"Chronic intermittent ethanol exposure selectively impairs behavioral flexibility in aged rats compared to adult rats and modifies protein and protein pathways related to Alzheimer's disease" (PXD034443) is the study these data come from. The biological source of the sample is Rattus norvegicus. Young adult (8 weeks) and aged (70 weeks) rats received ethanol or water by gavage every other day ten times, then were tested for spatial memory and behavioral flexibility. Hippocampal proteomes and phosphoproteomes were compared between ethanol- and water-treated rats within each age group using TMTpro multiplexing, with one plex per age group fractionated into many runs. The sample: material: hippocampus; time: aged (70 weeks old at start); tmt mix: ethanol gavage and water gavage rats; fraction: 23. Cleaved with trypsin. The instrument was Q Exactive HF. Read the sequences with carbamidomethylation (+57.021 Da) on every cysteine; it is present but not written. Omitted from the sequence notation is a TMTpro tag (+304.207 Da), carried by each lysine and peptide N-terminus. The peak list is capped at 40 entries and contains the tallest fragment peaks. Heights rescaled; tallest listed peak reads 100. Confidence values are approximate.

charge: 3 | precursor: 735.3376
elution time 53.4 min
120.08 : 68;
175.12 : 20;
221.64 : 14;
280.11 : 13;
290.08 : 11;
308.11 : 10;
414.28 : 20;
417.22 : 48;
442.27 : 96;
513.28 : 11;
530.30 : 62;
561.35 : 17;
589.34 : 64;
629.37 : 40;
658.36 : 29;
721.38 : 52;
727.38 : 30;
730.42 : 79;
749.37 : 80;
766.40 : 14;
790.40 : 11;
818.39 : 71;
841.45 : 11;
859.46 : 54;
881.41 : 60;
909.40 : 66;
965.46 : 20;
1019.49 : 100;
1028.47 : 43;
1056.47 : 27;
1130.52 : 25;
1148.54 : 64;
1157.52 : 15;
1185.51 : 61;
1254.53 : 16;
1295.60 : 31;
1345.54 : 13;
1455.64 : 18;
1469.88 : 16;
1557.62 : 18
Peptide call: HFCCFECETVLGGQR
P(correct): 99%
Other contenders: none in contention
Modified residues: only the fixed ones | Precursor mass error: -1.1 ppm | Bond coverage: 12 of 14 | Source protein: Prickle planar cell polarity protein 2 (Prickle2, A0ABK0LLG8) | Protein's organism: Rattus norvegicus | Neutral mass: 2202.991 Da | Residues the ladder does not order: G12-Q14
Marked peaks: {"immonium F": 120.08, "y1": 175.12, "b1(2+)": 221.64, "int(FC-CO)": 280.11, "int(EC)": 290.08, "int(FC)": 308.11, "a1": 414.28, "y4": 417.22, "b1": 442.27, "y5-NH3": 513.28, "y5": 530.30, "a2": 561.35, "b2": 589.34, "y6": 629.37, "a3": 721.38, "y7": 730.42, "b3": 749.37, "y8-H2O": 841.45, "y8": 859.46, "a4": 881.41, "b4": 909.40, "y9": 1019.49, "a5": 1028.47, "b5": 1056.47, "y10-H2O": 1130.52, "y10": 1148.54, "a6": 1157.52, "b6": 1185.51, "y11": 1295.60, "b7": 1345.54, "y12": 1455.64, "b9-H2O": 1557.62}